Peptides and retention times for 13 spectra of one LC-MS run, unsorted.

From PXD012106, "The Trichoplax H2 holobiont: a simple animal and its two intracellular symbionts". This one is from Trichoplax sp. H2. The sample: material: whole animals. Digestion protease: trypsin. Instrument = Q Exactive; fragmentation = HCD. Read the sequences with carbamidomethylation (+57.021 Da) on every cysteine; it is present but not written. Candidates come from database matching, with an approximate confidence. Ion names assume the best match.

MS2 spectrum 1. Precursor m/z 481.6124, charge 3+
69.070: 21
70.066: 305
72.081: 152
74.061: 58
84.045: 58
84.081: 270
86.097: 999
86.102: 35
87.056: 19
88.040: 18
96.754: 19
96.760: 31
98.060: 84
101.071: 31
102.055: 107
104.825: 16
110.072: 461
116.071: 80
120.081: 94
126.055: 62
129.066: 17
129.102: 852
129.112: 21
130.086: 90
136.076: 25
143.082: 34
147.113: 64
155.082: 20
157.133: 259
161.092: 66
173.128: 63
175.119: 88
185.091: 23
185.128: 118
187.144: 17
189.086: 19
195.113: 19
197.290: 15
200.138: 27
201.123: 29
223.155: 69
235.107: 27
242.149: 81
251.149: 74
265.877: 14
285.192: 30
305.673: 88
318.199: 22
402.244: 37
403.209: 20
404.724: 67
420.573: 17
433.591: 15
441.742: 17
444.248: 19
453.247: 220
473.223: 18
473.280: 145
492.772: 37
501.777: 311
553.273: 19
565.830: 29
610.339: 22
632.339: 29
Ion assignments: 175.119: y1 +R | 402.244: y3 +IN | 473.280: y4 +A | 610.339: y5 +H | 305.673: y5 2+ | 404.724: y7 2+ +PT | 453.247: y8 2+ +P | 501.777: y9 2+ +P | 565.830: y10 2+ +K | 185.128: b2 +LA | 242.149: b3 +G | 318.199: b7 2+ | 444.248: y8-H2O 2+ | 492.772: y9-H2O 2+ | 157.133: a2 | 101.071: internal AG-CO | 129.066: internal AG | 195.113: internal PP | 200.138: internal AK | 70.066: immonium P | 74.061: immonium T | 84.081: immonium K-NH3 | 86.097: immonium L/I | 87.056: immonium N | 110.072: immonium H | 129.112: immonium R
Candidate: LAGAKPPPTHAINR, probability 0.99
Retention time: 50.5 min

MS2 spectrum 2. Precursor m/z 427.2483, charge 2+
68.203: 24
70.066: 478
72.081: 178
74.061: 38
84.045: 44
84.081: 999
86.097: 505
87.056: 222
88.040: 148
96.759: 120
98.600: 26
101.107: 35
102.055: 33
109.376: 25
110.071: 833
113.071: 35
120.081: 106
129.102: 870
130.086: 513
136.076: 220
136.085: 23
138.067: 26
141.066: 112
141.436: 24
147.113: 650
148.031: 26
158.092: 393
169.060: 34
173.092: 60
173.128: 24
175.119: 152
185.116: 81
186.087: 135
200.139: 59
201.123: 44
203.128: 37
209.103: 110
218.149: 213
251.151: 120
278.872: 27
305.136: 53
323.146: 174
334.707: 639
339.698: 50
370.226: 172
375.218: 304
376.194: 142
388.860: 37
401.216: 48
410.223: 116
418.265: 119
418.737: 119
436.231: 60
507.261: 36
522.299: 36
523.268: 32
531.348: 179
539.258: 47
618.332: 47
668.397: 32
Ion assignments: 147.113: y1 +K | 218.149: y2 +A | 418.265: y4 +SI | 531.348: y5 +L | 334.707: y6 2+ +H | 370.226: y7 2+ +A | 186.087: b2 +NA | 323.146: b3 +H | 436.231: b4 +L | 129.102: y1-H2O | 130.086: y1-NH3 | 200.139: y2-H2O | 201.123: y2-NH3 | 169.060: b2-NH3 | 305.136: b3-H2O | 618.332: b6-H2O | 87.056: a1 | 158.092: a2 | 418.737: parent-NH3 2+ | 209.103: internal AH | 251.151: internal HL | 84.081: immonium K-NH3 | 86.097: immonium L/I | 101.107: immonium K | 110.071: immonium H
Candidate: NAHLSIAK, probability 0.99
Retention time: 46.1 min

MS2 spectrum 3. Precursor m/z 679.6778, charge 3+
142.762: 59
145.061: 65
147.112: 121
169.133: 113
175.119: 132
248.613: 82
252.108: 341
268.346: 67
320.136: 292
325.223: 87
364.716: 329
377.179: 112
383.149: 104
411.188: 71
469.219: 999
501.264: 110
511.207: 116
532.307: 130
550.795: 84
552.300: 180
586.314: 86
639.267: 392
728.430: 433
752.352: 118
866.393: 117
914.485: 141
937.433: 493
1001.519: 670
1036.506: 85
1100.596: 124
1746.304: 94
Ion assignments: 147.112: y1 +K | 532.307: y4 +KQE | 728.430: y6 +PV | 364.716: y6 2+ | 914.485: y8 +GE | 1001.519: y9 +S | 501.264: y9 2+ | 1100.596: y10 +V | 550.795: y10 2+ | 586.314: y11 2+ +A | 252.108: b2 +HN | 383.149: b3 +M | 511.207: b4 +Q | 639.267: b5 +Q | 320.136: b5 2+ | 752.352: b6 +L | 866.393: b7 +N | 937.433: b8 +A | 469.219: b8 2+ | 1036.506: b9 +V | 145.061: internal SG | 325.223: internal PVK
Candidate: HNMQQLNAVSGEPVKQEK, probability 0.99
Retention time: 67.0 min

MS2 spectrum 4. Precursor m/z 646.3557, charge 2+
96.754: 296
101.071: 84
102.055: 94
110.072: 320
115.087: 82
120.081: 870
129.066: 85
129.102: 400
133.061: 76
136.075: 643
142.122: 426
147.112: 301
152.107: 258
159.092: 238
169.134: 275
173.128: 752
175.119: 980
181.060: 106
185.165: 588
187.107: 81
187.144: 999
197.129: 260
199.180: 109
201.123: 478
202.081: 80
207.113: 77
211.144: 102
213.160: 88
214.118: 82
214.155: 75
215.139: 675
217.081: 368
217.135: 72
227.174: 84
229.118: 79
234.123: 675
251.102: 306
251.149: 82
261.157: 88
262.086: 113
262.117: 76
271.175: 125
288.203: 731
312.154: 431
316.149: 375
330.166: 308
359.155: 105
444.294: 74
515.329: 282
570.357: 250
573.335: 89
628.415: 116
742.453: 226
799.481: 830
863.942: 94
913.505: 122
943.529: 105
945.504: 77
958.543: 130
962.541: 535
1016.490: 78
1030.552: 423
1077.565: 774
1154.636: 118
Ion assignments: 175.119: y1 +R | 288.203: y2 +L | 515.329: y4 +NI | 628.415: y5 +L | 742.453: y6 +N | 799.481: y7 +G | 962.541: y8 +Y | 1077.565: y9 +D | 215.139: b2 +LT | 330.166: b3 +D | 271.175: y2-NH3 | 197.129: b2-H2O | 312.154: b3-H2O | 187.144: a2 | 199.180: internal IL-CO | 217.081: internal TD | 227.174: internal IL | 136.075: immonium Y
Candidate: LTDYGNLNILR, probability 0.99
Retention time: 207.3 min

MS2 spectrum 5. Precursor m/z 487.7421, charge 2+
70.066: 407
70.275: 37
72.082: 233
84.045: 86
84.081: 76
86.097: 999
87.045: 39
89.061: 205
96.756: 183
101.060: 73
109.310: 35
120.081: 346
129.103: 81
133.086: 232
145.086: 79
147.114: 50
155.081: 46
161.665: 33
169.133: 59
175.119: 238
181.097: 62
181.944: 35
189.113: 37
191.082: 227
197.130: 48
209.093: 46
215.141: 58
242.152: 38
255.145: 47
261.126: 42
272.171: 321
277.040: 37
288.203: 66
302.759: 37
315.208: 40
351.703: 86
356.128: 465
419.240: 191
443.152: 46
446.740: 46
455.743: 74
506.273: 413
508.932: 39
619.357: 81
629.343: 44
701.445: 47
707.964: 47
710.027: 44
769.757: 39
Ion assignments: 175.119: y1 +R | 272.171: y2 +P | 419.240: y3 +F | 506.273: y4 +S | 619.357: y5 +L | 209.093: b2 +(pyro)-QP | 356.128: b3 +M(ox) | 255.145: y2-NH3 | 191.082: b2-H2O | 84.045: a1 | 181.097: a2 | 455.743: parent-CH4SO 2+ | 261.126: internal M(ox)L | 70.066: immonium P | 86.097: immonium L/I | 120.081: immonium F
Candidate: (pyro)-QPM(ox)LSFPR, probability 0.99
Retention time: 234.9 min

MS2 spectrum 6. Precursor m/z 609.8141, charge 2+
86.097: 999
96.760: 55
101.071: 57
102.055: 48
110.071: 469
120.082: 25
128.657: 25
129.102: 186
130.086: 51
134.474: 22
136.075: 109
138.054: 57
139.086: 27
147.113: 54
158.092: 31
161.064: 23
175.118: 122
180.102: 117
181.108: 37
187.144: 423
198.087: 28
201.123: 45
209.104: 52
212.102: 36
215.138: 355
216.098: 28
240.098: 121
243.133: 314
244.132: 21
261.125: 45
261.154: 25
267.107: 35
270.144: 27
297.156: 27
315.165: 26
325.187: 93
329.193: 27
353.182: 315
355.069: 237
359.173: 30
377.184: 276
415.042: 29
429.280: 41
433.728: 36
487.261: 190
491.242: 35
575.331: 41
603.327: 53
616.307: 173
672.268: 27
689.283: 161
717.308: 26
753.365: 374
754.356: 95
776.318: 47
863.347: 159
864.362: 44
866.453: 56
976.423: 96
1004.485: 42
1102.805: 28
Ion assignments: 175.118: y1 +R | 329.193: y3 +GP | 487.261: y5 +GT | 244.132: y5 2+ | 616.307: y6 +E | 753.365: y7 +H | 377.184: y7 2+ | 866.453: y8 +L | 433.728: y8 2+ | 240.098: b2 +(pyro)-QQ | 353.182: b3 +L | 603.327: b5 +LH | 158.092: y1-NH3 | 212.102: a2 | 325.187: a3 | 575.331: a5 | 198.087: internal GTG-H2O | 216.098: internal GTG | 267.107: internal HE | 86.097: immonium L/I | 101.071: immonium Q | 102.055: immonium E | 110.071: immonium H
Candidate: (pyro)-QQLLHEGTGPR, probability 0.99
Retention time: 101.9 min

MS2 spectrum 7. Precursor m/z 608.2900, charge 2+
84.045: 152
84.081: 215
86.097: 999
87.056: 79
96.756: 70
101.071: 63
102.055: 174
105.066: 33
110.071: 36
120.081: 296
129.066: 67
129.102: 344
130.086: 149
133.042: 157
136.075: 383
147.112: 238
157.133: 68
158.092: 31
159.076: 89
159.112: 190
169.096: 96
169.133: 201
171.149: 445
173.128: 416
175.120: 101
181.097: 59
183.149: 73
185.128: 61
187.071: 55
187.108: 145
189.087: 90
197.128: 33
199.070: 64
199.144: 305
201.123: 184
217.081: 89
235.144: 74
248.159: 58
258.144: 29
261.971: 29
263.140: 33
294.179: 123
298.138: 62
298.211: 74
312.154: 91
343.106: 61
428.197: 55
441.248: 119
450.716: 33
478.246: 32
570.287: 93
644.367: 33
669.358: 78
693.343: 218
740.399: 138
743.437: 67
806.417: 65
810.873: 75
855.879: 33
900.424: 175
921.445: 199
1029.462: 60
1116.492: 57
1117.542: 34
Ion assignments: 147.112: y1 +K | 294.179: y2 +F | 441.248: y3 +F | 570.287: y4 +E | 669.358: y5 +V | 740.399: y6 +A | 900.424: y7 +C | 450.716: y7 2+ | 1029.462: y8 +E | 1116.492: y9 +S | 187.108: b2 +VS | 129.102: y1-H2O | 130.086: y1-NH3 | 169.096: b2-H2O | 298.138: b3-H2O | 159.112: a2 | 84.045: immonium E-H2O | 84.081: immonium K-NH3 | 102.055: immonium E | 120.081: immonium F | 133.042: immonium C(cam)
Candidate: VSECAVEFFK, probability 0.99
Another precursor seems to contribute: VVVYSCPVDISQTETK (3+, m/z 608.97): 199.144: b2 | 248.159: y2 | 298.211: b3 | 478.246: y4 | 806.417: y7 | 921.445: y8
Retention time: 176.1 min

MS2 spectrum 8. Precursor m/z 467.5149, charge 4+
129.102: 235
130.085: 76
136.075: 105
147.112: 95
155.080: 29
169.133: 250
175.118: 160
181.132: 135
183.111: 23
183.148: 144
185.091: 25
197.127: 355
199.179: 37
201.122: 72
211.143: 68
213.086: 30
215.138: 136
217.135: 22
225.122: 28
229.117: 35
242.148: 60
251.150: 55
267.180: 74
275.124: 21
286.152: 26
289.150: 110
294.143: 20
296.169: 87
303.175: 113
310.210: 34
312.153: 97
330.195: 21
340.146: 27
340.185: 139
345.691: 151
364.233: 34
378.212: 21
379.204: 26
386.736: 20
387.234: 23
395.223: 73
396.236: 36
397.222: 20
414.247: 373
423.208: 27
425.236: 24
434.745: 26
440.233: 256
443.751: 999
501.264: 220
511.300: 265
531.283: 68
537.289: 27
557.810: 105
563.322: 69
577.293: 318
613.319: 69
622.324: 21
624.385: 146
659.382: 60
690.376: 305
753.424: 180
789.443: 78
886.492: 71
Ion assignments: 175.118: y1 +R | 303.175: y2 +Q | 440.233: y3 +H | 577.293: y4 +H | 289.150: y4 2+ | 690.376: y5 +L | 345.691: y5 2+ | 789.443: y6 +V | 395.223: y6 2+ | 886.492: y7 +P | 443.751: y7 2+ | 296.169: y7 3+ | 501.264: y8 2+ +D | 557.810: y9 2+ +I | 622.324: y10 2+ +E | 414.247: b3 +KWV | 511.300: b4 +P | 624.385: b5 +L | 753.424: b6 +E | 286.152: y2-NH3 | 423.208: y3-NH3 | 613.319: y10-H2O 2+ | 396.236: b3-H2O | 397.222: b3-NH3 | 531.283: b9-NH3 2+ | 169.133: internal VP-CO | 183.148: internal PL-CO | 185.091: internal DP-CO | 197.127: internal VP | 201.122: internal ID-CO | 211.143: internal PL | 213.086: internal DP | 229.117: internal ID | 251.150: internal LH | 275.124: internal HH | 310.210: internal VPL | 312.153: internal DPV | 340.185: internal PLE | 425.236: internal IDPV
Candidate: KWVPLEIDPVLHHQR, probability 0.99
Retention time: 408.7 min

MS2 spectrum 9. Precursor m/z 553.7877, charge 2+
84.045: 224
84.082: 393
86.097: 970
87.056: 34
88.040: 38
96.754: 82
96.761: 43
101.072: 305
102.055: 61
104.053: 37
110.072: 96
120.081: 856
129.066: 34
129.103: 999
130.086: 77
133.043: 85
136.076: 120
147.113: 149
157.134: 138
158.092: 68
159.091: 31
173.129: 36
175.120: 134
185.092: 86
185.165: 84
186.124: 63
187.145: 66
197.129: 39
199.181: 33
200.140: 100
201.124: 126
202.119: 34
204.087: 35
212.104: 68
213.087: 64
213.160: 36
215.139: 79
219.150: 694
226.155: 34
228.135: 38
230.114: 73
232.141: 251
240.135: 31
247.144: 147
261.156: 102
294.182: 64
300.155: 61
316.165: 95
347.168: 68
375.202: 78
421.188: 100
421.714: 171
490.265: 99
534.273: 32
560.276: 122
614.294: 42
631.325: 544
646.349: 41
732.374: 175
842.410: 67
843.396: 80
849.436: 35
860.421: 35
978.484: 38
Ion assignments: 147.113: y1 +K | 261.156: y2 +N | 421.188: y3 +C | 534.273: y4 +L | 631.325: y5 +P | 316.165: y5 2+ | 732.374: y6 +T | 860.421: y7 +Q | 247.144: b2 +FV | 375.202: b3 +Q | 129.103: y1-H2O | 130.086: y1-NH3 | 614.294: y5-NH3 | 842.410: y7-H2O | 843.396: y7-NH3 | 421.714: y7-H2O 2+ | 219.150: a2 | 200.140: internal VQ-CO | 202.119: internal QT-CO | 212.104: internal QT-H2O | 228.135: internal VQ | 230.114: internal QT | 84.045: immonium Q-NH3 | 84.082: immonium K-NH3 | 86.097: immonium L/I | 87.056: immonium N | 101.072: immonium Q | 120.081: immonium F | 133.043: immonium C(cam)
Candidate: FVQTPLCNK, probability 0.99
Retention time: 100.2 min

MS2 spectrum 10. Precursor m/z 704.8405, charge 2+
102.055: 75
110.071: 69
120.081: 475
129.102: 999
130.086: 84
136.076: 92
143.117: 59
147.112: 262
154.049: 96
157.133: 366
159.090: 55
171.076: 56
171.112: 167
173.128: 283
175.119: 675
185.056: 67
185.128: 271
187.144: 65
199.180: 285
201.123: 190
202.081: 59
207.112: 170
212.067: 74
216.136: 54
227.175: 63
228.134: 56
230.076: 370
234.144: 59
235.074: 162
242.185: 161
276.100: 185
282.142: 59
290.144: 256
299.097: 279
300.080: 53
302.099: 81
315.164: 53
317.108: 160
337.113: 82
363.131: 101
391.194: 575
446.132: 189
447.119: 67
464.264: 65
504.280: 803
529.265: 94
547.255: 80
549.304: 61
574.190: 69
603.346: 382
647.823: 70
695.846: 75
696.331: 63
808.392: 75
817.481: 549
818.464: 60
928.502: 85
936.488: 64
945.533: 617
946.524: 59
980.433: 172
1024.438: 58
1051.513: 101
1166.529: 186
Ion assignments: 175.119: y1 +R | 290.144: y2 +D | 391.194: y3 +T | 504.280: y4 +L | 603.346: y5 +V | 817.481: y7 +LT | 945.533: y8 +Q | 230.076: b2 +DN | 317.108: b3 +S | 928.502: y8-NH3 | 464.264: y8-H2O 2+ | 212.067: b2-H2O | 299.097: b3-H2O | 300.080: b3-NH3 | 446.132: b4-H2O | 447.119: b4-NH3 | 574.190: b5-H2O | 202.081: a2 | 696.331: parent-NH3 2+ | 173.128: internal TV-CO | 201.123: internal TV | 235.074: internal SM(ox) | 276.100: internal M(ox)Q | 363.131: internal SM(ox)Q
Candidate: DNSM(ox)QLTVLTDR, probability 0.99
Retention time: 159.6 min

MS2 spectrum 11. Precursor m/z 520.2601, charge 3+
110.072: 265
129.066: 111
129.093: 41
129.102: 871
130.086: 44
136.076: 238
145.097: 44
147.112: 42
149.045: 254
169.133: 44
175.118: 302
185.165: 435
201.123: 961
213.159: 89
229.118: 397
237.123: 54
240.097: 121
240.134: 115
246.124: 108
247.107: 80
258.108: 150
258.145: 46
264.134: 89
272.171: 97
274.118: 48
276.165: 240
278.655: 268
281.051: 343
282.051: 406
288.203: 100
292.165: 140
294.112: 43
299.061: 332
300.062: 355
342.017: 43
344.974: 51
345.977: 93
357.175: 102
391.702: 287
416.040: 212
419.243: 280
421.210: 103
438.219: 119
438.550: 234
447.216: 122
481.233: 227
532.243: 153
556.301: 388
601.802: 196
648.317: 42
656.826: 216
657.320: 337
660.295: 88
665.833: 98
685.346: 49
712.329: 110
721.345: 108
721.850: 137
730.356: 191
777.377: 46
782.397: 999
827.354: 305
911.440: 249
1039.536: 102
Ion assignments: 175.118: y1 +R | 288.203: y2 +L | 419.243: y3 +M | 556.301: y4 +H | 278.655: y4 2+ | 685.346: y5 +E | 782.397: y6 +P | 391.702: y6 2+ | 911.440: y7 +E | 1039.536: y8 +K | 601.802: y9 2+ +Y | 665.833: y10 2+ +Q | 730.356: y11 2+ +E | 229.118: b2 +VE | 357.175: b3 +Q | 777.377: b6 +YKE | 447.216: y7-H2O 2+ | 656.826: y10-H2O 2+ | 657.320: y10-NH3 2+ | 721.345: y11-H2O 2+ | 201.123: a2 | 240.097: internal EQ-H2O | 240.134: internal KE-H2O | 258.108: internal EQ | 258.145: internal KE | 292.165: internal YK | 421.210: internal YKE | 110.072: immonium H | 136.076: immonium Y | 721.850: y11-H2O 2+ isotope
Candidate: VEQYKEPEHMLR, probability 0.99
Retention time: 65.5 min

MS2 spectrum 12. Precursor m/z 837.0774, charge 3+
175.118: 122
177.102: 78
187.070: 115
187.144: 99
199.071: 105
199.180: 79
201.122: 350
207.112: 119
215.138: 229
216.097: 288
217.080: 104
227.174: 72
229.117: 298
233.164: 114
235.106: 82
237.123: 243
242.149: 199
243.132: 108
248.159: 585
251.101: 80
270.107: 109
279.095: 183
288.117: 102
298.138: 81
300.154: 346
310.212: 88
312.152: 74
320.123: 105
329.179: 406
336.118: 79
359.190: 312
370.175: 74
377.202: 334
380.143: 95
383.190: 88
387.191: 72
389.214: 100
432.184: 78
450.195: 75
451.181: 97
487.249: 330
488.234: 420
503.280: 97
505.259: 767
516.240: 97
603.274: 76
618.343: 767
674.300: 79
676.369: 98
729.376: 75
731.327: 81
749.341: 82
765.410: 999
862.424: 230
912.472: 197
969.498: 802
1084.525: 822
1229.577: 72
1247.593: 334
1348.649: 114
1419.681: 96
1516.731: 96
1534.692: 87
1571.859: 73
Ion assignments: 248.159: y2 +TK | 377.202: y3 +E | 505.259: y4 +Q | 618.343: y5 +I | 765.410: y6 +F | 912.472: y7 +F | 969.498: y8 +G | 1084.525: y9 +D | 1247.593: y10 +Y | 1348.649: y11 +T | 1419.681: y12 +A | 1534.692: y13 +D | 300.154: b3 +GLE | 387.191: b4 +S | 749.341: b7 +FSQ | 862.424: b8 +L | 359.190: y3-H2O | 487.249: y4-H2O | 488.234: y4-NH3 | 1229.577: y10-H2O | 516.240: b5-H2O | 603.274: b6-H2O | 731.327: b7-H2O | 187.070: internal DA | 199.071: internal ES-H2O | 199.180: internal LI-CO | 201.122: internal ID-CO | 207.112: internal SF-CO | 215.138: internal LE-CO | 216.097: internal SQ | 217.080: internal ES | 227.174: internal LI | 229.117: internal ID | 235.106: internal SF | 242.149: internal QL | 243.132: internal LE | 251.101: internal YD-CO | 270.107: internal DAT-H2O | 279.095: internal YD | 288.117: internal DAT | 320.123: internal DGF | 329.179: internal SQL | 336.118: internal YDG | 380.143: internal TYD | 389.214: internal FIQ | 450.195: internal SFSQ | 451.181: internal ESFS
Candidate: GLESFSQLIDATYDGFFIQETK, probability 0.99
Retention time: 419.7 min

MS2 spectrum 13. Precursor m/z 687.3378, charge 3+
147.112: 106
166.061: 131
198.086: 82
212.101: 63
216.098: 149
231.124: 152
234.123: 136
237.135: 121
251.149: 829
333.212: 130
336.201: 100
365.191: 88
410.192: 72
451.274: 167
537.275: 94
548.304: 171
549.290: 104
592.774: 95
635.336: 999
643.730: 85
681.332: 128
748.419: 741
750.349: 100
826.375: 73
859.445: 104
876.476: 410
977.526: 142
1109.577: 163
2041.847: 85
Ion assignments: 147.112: y1 +K | 333.212: y3 +SV | 548.304: y5 +SQ | 635.336: y6 +S | 748.419: y7 +L | 876.476: y8 +Q | 977.526: y9 +T | 251.149: b2 +IH | 365.191: b3 +N | 681.332: b6 +TTN | 859.445: y8-NH3 | 750.349: b7-H2O | 198.086: internal NT-H2O | 216.098: internal NT
Candidate: IHNTTNSSNNTQLSSQSVK, probability 0.99
Retention time: 47.8 min